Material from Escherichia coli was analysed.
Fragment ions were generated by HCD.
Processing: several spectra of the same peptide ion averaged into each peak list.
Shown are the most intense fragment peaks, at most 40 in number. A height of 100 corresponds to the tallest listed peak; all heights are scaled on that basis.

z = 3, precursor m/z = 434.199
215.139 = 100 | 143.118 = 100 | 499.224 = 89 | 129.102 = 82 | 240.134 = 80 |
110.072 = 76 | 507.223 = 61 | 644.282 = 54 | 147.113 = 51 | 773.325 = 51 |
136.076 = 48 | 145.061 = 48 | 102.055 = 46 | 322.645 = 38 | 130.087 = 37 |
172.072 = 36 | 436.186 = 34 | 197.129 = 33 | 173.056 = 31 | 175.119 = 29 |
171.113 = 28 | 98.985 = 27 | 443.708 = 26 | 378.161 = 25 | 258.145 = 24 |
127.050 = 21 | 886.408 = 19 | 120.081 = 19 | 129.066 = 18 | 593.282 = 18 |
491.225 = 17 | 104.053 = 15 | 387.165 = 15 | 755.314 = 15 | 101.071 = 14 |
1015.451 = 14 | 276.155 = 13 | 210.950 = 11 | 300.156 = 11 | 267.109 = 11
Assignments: int. GI-CO 143.118, y8-H2O 2+ 499.224, y1-H2O 129.102, imm. H 110.072, y4 507.223, y5 644.282, y1 147.113, y6 773.325, a2 145.061, imm. E 102.055, y5 2+ 322.645, y1-NH3 130.087, y3 436.186, b2 173.056, int. GI 171.113, y7 2+ 443.708, y6-H2O 2+ 378.161, a3 258.145, y7 886.408, y10 2+ 593.282, y6 2+ 387.165, y6-H2O 755.314, y8 1015.451, y2 276.155, int. GIE 300.156, int. EH 267.109
Candidates, best first: {"N(+0.98)GIEIEHAC(+57.02)EK": "confident"}
Mods: deamidation on N1 and carbamidomethylation on C9 | Formula: C53H85N15O21S | Matched intensity: 68% | Bonds covered: 10 of 10 | Species: Escherichia coli